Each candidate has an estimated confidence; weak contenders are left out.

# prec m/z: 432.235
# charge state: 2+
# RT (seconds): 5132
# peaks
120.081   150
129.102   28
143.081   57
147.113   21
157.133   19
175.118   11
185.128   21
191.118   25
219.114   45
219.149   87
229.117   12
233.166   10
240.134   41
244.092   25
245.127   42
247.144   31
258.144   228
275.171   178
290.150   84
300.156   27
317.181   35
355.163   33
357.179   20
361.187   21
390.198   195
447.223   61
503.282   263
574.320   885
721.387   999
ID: [Carbamyl]-VFALDQK 80%
Observed mass: 862.455 Da
Interpreted peaks:
mz,ion
147.113,y1
275.171,y2
390.198,y3
503.282,y4
574.320,y5
721.387,y6
143.081,b1
290.150,b2
361.187,b3
129.102,y1-H2O
258.144,y2-NH3
157.133,int AL-CO
185.128,int AL
191.118,int FA-CO
219.114,int FA
229.117,int LD
244.092,int DQ
300.156,int ALD
357.179,int LDQ
447.223,int FALD
120.081,immonium F

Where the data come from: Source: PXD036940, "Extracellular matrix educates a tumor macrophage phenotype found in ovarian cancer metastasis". The sample analysed here came from Homo sapiens. The sample: clinical group: ovarian cancer metastasis; extract: ECM enrichment, urea solubilization, trypsin digest. Digestion protease: trypsin. Recorded on Q Exactive.